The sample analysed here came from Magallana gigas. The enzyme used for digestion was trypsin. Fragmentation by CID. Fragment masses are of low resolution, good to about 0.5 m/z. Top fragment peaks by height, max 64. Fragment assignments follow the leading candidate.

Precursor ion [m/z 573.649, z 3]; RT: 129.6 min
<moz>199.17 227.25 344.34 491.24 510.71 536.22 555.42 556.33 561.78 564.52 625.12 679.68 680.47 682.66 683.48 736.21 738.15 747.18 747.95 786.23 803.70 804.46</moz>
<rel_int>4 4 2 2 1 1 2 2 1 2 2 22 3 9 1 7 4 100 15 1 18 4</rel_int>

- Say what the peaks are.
  a_2 199.17, b_2 227.25, y_11++ 625.12, y_12++ 682.66, y_13++ 747.18, y_14++ 803.70

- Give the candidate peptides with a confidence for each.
  ILEDVESAMKPFIVK, very strong